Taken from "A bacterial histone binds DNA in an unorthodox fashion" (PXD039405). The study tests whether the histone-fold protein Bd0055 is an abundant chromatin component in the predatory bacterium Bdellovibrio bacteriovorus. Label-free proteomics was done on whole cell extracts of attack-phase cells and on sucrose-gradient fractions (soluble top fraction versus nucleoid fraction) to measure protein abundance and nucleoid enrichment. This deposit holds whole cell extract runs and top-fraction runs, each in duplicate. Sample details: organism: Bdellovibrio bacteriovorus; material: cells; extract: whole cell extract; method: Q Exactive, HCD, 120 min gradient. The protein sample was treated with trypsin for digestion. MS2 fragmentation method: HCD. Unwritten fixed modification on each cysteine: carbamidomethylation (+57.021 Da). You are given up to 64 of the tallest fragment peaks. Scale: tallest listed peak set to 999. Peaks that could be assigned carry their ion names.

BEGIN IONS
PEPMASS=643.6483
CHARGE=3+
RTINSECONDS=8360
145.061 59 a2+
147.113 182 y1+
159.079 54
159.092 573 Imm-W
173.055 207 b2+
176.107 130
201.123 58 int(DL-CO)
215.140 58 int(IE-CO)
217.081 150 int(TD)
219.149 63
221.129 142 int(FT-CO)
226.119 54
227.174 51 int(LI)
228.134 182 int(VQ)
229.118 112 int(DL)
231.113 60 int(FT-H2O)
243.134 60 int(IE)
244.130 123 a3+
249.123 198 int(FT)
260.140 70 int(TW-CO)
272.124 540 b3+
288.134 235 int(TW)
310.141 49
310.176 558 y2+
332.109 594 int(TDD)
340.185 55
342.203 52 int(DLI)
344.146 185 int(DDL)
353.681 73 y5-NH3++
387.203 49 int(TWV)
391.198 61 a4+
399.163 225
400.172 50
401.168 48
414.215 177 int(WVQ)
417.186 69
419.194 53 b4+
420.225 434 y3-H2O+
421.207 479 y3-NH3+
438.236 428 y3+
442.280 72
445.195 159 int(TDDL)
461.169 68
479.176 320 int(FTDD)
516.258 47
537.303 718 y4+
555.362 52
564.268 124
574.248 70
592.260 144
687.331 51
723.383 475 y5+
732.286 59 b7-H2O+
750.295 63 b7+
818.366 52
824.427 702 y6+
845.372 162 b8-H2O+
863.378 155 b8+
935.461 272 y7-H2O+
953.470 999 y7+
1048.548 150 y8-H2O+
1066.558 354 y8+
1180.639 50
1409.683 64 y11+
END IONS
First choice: GDVFTDDLIETWVQYK, 0.99
Modified residues: none; Formula: C89H129N19O29; Precursor mass error: +1.4 ppm; Explained intensity: 88%; Backbone bonds with an ion: 13 of 15; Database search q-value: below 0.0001; Taxon: Bdellovibrio bacteriovorus